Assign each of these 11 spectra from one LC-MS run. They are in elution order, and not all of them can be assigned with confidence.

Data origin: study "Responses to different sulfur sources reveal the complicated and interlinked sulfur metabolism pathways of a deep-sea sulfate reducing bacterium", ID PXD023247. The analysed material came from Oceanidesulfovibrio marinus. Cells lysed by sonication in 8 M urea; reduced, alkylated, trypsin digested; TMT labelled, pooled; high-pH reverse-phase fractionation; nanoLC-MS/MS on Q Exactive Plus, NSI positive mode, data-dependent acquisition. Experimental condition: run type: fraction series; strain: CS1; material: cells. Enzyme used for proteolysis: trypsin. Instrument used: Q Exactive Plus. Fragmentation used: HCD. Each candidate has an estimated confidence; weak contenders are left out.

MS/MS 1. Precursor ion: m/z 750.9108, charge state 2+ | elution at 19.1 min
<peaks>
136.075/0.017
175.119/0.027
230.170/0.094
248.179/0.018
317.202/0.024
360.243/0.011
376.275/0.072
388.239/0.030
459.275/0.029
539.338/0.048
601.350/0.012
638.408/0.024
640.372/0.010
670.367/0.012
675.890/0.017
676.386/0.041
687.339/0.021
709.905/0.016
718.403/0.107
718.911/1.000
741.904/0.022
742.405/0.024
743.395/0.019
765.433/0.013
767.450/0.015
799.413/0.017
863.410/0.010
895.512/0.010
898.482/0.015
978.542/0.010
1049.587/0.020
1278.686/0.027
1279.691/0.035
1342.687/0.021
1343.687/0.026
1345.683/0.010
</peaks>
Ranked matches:
1) [+229.1629]-SAAM[+15.9949]QEVYK[+229.1629] (firm)
Molecular formula: C60[13C]8H111N13[15N]2O20S | Bond coverage: 8 of 8 | Residues whose order the peaks leave open: none
Assigned peaks: 718.911: precursor-CH4SO 2+, 230.170: cleaved tag, 376.275: y1, 539.338: y2, 388.239: b2, 459.275: b3, 317.202: b1, 638.408: y3, 742.405: precursor-H2O 2+ M+1, 741.904: precursor-H2O 2+, 1049.587: y7-CH4SO, 799.413: b6-CH4SO, 136.075: immonium Y, 898.482: b7-CH4SO, 767.450: y4, 670.367: b5-CH4SO, 360.243: a2, 895.512: y5, 978.542: y6-CH4SO, 863.410: b6

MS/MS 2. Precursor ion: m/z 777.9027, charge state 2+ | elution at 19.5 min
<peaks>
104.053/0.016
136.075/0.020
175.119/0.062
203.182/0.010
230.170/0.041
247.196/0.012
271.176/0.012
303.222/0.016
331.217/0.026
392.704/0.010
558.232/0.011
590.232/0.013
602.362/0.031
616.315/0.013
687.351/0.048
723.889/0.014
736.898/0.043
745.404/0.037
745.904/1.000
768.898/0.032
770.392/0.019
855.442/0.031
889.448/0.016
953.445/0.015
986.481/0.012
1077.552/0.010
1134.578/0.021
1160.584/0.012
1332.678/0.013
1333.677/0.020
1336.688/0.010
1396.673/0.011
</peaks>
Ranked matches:
1) [+229.1629]-TM[+15.9949]SATSEVGSAIR (good)
Molecular formula: C60[13C]4H112N17[15N]O24S | Bond coverage: 4 of 12 | Residues whose order the peaks leave open: S3-E7, V8-I12
Assigned peaks: 745.904: precursor-CH4SO 2+, 175.119: y1, 230.170: cleaved tag, 768.898: precursor-H2O 2+, 602.362: y6, 331.217: b1, 303.222: a1, 104.053: immonium M, 889.448: b7-CH4SO, 953.445: b7, 271.176: y2-NH3, 1160.584: y12-CH4SO, 1077.552: y11

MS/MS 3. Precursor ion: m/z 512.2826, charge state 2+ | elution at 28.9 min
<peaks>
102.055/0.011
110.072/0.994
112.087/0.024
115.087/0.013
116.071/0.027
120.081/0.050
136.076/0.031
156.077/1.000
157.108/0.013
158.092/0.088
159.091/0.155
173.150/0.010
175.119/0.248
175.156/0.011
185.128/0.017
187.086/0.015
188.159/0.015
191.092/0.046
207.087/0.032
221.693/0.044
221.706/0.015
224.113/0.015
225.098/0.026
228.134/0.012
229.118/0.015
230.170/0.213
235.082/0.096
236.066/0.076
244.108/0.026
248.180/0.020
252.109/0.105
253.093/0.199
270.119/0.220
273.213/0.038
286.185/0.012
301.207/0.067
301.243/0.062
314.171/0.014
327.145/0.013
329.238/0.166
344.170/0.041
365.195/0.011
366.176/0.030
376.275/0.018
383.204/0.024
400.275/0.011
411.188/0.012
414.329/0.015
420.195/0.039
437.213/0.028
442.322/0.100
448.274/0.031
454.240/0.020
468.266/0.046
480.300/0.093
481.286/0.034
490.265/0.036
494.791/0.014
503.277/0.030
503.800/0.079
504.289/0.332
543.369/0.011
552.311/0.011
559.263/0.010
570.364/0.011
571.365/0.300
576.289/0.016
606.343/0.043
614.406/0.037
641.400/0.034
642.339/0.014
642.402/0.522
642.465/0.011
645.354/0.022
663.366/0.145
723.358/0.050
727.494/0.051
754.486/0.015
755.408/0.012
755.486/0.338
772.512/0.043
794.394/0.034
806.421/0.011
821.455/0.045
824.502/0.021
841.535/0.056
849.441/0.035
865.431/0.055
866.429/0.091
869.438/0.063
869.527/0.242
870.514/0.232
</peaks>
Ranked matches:
1) [+229.1629]-AFGTGWR (good)
Molecular formula: C45[13C]4H71N12[15N]O11 | Bond coverage: 5 of 6 | Residues whose order the peaks leave open: G3-T4
Assigned peaks: 175.119: y1, 230.170: cleaved tag, 159.091: immonium W, 663.366: b5, 158.092: y1-NH3, 301.207: b1, 723.358: y6, 120.081: immonium F, 821.455: a6, 606.343: b4, 344.170: y2-NH3, 273.213: a1, 849.441: b6, 448.274: b2, 503.277: precursor-H2O 2+, 112.087: immonium R-NH3, 645.354: b5-H2O, 576.289: y5, 157.108: y1-H2O, 559.263: y5-NH3

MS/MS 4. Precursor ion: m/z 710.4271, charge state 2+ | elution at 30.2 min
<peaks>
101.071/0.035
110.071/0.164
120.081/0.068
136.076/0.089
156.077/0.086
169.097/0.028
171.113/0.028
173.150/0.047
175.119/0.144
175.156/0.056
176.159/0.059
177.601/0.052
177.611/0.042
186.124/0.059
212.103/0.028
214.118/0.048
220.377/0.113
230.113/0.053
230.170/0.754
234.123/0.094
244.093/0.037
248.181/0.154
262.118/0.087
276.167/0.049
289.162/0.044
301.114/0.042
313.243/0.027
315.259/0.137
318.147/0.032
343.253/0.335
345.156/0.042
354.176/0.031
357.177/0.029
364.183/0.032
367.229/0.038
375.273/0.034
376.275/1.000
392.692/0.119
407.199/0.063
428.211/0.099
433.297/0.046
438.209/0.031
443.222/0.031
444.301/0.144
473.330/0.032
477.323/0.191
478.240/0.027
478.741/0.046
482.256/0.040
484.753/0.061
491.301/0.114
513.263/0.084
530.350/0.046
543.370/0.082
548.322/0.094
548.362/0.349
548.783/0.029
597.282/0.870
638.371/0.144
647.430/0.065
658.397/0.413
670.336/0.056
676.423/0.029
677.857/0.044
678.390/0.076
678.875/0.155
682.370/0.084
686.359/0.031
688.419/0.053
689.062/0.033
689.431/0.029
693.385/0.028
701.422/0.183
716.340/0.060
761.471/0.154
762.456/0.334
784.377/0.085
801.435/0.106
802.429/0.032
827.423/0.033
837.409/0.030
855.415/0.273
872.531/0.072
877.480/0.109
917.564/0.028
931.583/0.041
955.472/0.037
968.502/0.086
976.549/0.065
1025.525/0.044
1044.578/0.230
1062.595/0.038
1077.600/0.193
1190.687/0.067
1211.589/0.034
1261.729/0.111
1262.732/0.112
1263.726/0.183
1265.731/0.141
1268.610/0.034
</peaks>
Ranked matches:
1) [+229.1629]-ITVDTAVDK[+229.1629] (tentative)
2) [+229.1629]-ITDVTAVDK[+229.1629] (speculative)
These differ by one swap of neighbours.
Assigned peaks, assuming the first: 376.275: y1, 230.170: cleaved tag, 658.397: b4, 343.253: b1, 762.456: y5, 1044.578: b8, 1077.600: y8, 701.422: precursor-H2O 2+, 444.301: b2, 315.259: a1, 491.301: y2, 877.480: y6, 543.370: b3, 976.549: y7

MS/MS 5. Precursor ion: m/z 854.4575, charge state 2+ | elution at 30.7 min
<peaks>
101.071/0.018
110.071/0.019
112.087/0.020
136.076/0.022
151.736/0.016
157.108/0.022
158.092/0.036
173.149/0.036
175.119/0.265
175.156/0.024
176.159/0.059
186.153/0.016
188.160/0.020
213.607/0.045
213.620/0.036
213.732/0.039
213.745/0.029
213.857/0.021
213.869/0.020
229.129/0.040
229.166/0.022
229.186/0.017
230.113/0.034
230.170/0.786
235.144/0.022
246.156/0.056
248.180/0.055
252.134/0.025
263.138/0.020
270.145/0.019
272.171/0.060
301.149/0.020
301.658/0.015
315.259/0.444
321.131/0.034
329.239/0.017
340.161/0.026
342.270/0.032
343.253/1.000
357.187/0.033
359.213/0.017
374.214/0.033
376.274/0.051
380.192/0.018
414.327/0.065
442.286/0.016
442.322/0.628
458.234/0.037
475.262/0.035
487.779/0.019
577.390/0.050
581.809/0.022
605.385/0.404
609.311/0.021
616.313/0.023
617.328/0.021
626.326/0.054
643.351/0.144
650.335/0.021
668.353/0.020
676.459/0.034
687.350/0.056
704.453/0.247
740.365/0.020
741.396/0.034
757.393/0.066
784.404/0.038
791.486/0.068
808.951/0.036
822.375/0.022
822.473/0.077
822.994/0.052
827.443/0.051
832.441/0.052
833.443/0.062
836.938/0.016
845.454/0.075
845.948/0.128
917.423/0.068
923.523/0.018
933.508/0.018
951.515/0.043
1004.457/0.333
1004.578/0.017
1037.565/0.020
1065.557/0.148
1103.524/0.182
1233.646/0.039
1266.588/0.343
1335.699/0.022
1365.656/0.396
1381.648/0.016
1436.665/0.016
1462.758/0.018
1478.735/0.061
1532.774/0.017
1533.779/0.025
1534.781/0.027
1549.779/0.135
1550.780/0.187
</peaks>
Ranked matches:
1) [+229.1629]-IVYVSC[+57.0215]NPATQAR (firm)
Molecular formula: C71[13C]4H123N20[15N]O22S | Bond coverage: 11 of 12 | Residues whose order the peaks leave open: P8-A9
Assigned peaks: 343.253: b1, 230.170: cleaved tag, 442.322: b2, 315.259: a1, 605.385: b3, 1365.656: y12, 1266.588: y11, 1004.457: y9, 175.119: y1, 704.453: b4, 1103.524: y10, 1065.557: b7, 643.351: y6, 845.948: precursor-NH3 2+, 845.454: precursor-H2O 2+, 791.486: b5, 917.423: y8, 757.393: y7, 414.327: a2, 246.156: y2, 626.326: y6-NH3, 577.390: a3, 951.515: b6, 229.129: y2-NH3, 1233.646: b9, 458.234: y4-NH3, 158.092: y1-NH3, 475.262: y4, 230.113: int. TQ, 676.459: a4, 357.187: y3-NH3, 374.214: y3, 1534.781: b12 M+1, 1533.779: b12, 252.134: int. PAT-H2O, 136.076: immonium Y, 235.144: int. VY-CO, 157.108: y1-H2O, 740.365: y7-NH3, 1037.565: a7, 301.149: int. ATQ, 263.138: int. VY, 112.087: immonium R-NH3, 270.145: int. PAT, 101.071: immonium Q, 933.508: b6-H2O, 923.523: a6, 1462.758: b11

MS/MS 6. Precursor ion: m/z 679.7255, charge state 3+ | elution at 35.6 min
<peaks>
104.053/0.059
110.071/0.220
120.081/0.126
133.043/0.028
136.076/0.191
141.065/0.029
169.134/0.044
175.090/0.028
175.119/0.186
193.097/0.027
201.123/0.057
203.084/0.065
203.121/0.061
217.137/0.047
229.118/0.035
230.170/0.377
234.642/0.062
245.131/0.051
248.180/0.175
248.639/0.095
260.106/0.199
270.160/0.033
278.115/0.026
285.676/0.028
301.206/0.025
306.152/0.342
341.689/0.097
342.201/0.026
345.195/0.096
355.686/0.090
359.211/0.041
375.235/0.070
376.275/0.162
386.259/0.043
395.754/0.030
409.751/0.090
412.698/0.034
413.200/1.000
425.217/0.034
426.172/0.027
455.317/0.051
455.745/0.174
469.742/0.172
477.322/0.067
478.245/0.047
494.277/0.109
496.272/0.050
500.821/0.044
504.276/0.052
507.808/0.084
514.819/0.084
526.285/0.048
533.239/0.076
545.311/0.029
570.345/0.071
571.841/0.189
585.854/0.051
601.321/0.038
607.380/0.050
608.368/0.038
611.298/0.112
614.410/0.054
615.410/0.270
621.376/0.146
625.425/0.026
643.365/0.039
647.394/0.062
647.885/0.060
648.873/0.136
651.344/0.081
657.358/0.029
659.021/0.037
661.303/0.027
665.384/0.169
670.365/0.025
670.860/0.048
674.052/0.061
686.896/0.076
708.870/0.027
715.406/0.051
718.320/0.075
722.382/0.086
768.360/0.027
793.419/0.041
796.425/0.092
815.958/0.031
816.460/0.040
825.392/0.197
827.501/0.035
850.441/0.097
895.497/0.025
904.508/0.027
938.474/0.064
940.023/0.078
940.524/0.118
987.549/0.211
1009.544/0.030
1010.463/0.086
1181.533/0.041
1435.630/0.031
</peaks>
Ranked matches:
1) [+229.1629]-AC[+57.0215]K[+229.1629]PINVMGMTK[+229.1629] (firm)
Molecular formula: C80[13C]12H160N19[15N]3O22S3 | Bond coverage: 9 of 11 | Residues whose order the peaks leave open: C2-K3, P4-I5
Assigned peaks: 230.170: cleaved tag, 571.841: b6 2+, 665.384: y4, 376.275: y1, 621.376: b7 2+, 796.425: y5, 409.751: b3 2+, 514.819: b5 2+, 686.896: b8 2+, 477.322: y2, 674.052: precursor-NH3 3+, 104.053: immonium M, 715.406: b9 2+, 496.272: y7-H2O 2+, 608.368: y3, 1009.544: y7, 133.043: immonium C(cam), 301.206: b1, 895.497: y6

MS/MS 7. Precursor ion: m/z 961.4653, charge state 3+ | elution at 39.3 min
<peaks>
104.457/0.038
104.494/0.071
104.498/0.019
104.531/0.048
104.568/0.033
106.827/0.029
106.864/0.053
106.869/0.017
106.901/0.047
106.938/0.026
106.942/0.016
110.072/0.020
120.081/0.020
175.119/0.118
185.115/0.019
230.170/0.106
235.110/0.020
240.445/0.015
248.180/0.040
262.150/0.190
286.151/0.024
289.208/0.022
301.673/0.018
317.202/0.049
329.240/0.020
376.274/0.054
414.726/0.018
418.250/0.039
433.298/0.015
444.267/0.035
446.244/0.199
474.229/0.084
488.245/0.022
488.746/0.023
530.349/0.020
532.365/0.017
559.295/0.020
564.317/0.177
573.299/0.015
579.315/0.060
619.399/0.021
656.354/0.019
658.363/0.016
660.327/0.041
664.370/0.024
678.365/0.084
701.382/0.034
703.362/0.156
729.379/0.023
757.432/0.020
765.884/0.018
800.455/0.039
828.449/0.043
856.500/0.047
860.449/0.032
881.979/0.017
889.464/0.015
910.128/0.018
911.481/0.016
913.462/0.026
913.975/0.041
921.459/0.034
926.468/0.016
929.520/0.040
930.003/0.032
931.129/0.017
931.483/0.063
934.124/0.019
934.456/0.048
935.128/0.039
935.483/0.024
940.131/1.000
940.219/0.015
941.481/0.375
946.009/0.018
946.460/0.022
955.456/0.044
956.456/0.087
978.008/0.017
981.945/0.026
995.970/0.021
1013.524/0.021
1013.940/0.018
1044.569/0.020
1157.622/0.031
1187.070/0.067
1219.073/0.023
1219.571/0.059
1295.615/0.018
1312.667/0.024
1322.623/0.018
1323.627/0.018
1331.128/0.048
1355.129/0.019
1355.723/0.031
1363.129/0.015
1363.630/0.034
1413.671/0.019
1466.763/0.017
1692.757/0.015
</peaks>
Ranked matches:
1) [+229.1629]-SEPWVM[+15.9949]AVC[+57.0215]GDYDRDVVVNAAQR (firm)
Molecular formula: C120[13C]4H193N34[15N]O40S2 | Bond coverage: 12 of 22 | Residues whose order the peaks leave open: P3-W4, M6-D11, Y12-D13, R14-D15, A20-Q22
Assigned peaks: 940.131: precursor-CH4SO 3+, 446.244: b2, 564.317: y10 2+, 703.362: y12 2+, 175.119: y1, 230.170: cleaved tag, 1187.070: y21-CH4SO 2+, 1219.571: b19 2+, 317.202: b1, 856.500: y8, 955.456: precursor-H2O 3+, 828.449: b5, 418.250: a2, 800.455: a5, 701.382: a4, 286.151: y2-NH3, 729.379: b4, 1219.073: y21 2+, 289.208: a1, 559.295: y5, 757.432: y7, 1413.671: b11-CH4SO, 1013.940: b15 2+, 911.481: b6-CH4SO, 658.363: y6

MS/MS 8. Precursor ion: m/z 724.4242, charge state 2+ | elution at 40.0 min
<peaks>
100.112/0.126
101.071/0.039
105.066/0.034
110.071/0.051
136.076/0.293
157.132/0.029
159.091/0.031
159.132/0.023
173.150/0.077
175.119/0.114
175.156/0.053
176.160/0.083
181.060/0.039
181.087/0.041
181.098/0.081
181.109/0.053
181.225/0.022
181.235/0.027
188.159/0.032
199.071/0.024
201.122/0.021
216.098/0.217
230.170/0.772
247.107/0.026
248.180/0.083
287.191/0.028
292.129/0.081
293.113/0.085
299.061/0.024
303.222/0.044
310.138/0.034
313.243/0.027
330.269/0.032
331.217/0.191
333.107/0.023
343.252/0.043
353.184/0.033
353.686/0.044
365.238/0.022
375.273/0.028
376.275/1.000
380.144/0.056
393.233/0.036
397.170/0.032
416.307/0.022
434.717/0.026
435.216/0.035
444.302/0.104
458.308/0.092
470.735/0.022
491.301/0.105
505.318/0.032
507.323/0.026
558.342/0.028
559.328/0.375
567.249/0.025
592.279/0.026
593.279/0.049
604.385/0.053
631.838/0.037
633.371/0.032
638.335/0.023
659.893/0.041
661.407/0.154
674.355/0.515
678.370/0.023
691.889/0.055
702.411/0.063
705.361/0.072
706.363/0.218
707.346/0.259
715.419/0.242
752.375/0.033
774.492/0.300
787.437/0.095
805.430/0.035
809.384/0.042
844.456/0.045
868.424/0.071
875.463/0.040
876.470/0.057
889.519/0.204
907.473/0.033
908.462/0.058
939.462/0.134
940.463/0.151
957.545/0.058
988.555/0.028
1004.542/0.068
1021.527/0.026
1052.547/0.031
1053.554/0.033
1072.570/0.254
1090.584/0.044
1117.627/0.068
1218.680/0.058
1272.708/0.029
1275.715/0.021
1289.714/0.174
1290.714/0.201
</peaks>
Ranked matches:
1) [+229.1629]-TLDDLGLDK[+229.1629] (firm)
Molecular formula: C58[13C]8H112N12[15N]2O21 | Bond coverage: 8 of 8 | Residues whose order the peaks leave open: none
Assigned peaks: 376.275: y1, 230.170: cleaved tag, 674.355: b4, 559.328: b3, 774.492: y5, 1072.570: b8, 715.419: precursor-H2O 2+, 889.519: y6, 331.217: b1, 661.407: y4, 491.301: y2, 444.302: b2, 787.437: b5, 1117.627: y8, 1004.542: y7, 957.545: b7, 604.385: y3, 844.456: b6, 303.222: a1, 416.307: a2

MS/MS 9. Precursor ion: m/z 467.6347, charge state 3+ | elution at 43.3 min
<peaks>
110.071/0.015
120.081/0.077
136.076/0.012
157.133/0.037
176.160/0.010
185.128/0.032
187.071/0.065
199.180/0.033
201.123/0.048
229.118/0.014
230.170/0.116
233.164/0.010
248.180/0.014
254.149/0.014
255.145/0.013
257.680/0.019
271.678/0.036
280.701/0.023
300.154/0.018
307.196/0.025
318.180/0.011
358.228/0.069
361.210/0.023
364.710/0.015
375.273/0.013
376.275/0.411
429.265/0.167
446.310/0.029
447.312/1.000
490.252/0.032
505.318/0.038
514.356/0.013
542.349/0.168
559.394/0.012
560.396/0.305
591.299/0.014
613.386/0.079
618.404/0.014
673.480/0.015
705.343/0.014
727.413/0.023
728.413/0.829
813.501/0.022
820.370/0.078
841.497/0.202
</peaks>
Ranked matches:
1) [+229.1629]-QALADIIAK[+229.1629] (firm)
Molecular formula: C58[13C]8H115N13[15N]2O17 | Bond coverage: 8 of 8 | Residues whose order the peaks leave open: none
Assigned peaks: 447.312: y2, 728.413: b5, 376.275: y1, 560.396: y3, 841.497: b6, 542.349: b3, 429.265: b2, 230.170: cleaved tag, 613.386: b4, 358.228: b1, 187.071: int. AD, 201.123: int. DI-CO, 157.133: int. AL-CO, 185.128: int. AL, 280.701: y3 2+, 813.501: a6, 300.154: int. LAD, 673.480: y4, 229.118: int. DI, 514.356: a3

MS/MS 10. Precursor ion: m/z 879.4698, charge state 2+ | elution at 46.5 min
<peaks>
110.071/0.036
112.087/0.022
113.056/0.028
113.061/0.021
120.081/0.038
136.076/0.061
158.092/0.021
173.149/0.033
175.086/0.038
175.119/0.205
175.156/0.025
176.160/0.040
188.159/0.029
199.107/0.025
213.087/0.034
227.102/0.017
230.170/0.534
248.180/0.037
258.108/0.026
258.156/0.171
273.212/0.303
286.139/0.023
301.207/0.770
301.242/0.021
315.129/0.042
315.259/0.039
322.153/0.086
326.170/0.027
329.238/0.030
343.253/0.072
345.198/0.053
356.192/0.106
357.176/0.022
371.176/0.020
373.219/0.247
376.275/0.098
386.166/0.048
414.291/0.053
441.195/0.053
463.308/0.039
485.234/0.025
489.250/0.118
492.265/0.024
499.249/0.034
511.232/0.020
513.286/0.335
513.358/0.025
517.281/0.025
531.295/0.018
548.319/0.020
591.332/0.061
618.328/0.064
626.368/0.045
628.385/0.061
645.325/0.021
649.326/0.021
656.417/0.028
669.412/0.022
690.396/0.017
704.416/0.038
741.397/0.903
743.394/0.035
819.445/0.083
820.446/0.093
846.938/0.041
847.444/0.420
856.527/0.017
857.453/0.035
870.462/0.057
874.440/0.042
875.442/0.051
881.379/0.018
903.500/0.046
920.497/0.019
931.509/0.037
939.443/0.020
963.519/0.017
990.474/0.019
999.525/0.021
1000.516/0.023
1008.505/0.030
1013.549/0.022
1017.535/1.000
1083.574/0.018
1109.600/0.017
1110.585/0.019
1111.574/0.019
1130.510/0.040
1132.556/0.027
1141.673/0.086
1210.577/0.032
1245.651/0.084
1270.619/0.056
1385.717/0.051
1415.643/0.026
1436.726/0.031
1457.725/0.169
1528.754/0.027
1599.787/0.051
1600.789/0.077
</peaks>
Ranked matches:
1) [+229.1629]-APDLDPGTLFEPTR (firm)
Molecular formula: C76[13C]4H125N18[15N]O25 | Bond coverage: 7 of 13 | Residues whose order the peaks leave open: P2-D3, P6-L9, F10-E11, P12-T13
Assigned peaks: 1017.535: y9, 741.397: b5, 301.207: b1, 230.170: cleaved tag, 513.286: b3, 273.212: a1, 373.219: y3, 175.119: y1, 258.156: y2-H2O, 1457.725: y13, 356.192: y3-NH3, 820.446: b6-H2O, 1245.651: y11, 870.462: precursor-H2O 2+, 441.195: int. PDLD, 1385.717: b11, 626.368: b4, 120.081: immonium F, 213.087: int. PD, 1132.556: y10, 326.170: int. PDL, 199.107: int. PT, 485.234: y4-NH3, 1000.516: y9-NH3, 112.087: immonium R-NH3, 158.092: y1-NH3, 649.326: y5, 645.325: int. PGTLFE, 999.525: y9-H2O, 227.102: int. EP, 1109.600: b9

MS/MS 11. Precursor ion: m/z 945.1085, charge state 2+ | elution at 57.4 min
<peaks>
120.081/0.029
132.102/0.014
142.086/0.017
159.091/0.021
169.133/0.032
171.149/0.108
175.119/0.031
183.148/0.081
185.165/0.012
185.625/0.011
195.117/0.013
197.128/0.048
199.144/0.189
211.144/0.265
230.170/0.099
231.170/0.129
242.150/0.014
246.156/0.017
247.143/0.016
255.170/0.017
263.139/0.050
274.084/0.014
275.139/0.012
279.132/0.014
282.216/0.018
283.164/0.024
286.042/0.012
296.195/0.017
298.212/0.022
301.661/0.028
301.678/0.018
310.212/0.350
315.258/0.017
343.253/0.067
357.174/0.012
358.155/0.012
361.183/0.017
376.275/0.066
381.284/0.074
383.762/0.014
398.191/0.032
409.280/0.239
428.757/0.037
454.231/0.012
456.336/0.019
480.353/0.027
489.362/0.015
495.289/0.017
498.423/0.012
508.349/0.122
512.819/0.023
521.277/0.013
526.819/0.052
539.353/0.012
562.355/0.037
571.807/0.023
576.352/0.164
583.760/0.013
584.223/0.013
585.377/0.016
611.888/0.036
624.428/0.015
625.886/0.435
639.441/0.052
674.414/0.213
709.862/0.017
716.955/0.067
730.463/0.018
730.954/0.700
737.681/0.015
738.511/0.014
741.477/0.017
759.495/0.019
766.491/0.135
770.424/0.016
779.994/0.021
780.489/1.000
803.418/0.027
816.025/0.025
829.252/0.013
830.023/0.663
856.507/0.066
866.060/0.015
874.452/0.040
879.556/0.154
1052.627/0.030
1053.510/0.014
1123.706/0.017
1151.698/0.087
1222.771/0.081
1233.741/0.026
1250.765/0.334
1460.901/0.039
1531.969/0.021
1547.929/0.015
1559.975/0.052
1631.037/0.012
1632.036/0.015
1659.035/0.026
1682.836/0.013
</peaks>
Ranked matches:
1) [+229.1629]-ILERDPVVVPLVVVI (firm)
Molecular formula: C87[13C]4H158N19[15N]O22 | Bond coverage: 13 of 14 | Residues whose order the peaks leave open: P6-V7
Assigned peaks: 780.489: b12 2+, 730.954: b11 2+, 830.023: b13 2+, 625.886: b9 2+, 310.212: int. VPL, 1250.765: b9, 211.144: int. PL, 409.280: int. VVPL, 674.414: b10 2+, 199.144: int. VV, 576.352: b8 2+, 879.556: b14 2+, 231.170: y2, 508.349: int. PLVVV, 171.149: int. VV-CO, 230.170: cleaved tag, 1151.698: b8, 183.148: int. PL-CO, 1222.771: a9, 343.253: b1, 856.507: b5, 639.441: y6, 526.819: b7 2+, 1559.975: b12, 197.128: int. PV, 1460.901: b11, 169.133: int. PV-CO, 1052.627: b7, 1659.035: b13, 1233.741: b9-NH3, 298.212: int. VVV, 1531.969: a12, 456.336: b2, 1123.706: a8, 315.258: a1, 741.477: b4, 296.195: int. PVV, 585.377: b3, 1632.036: a13 M+1, 132.102: y1, 738.511: y7, 1631.037: a13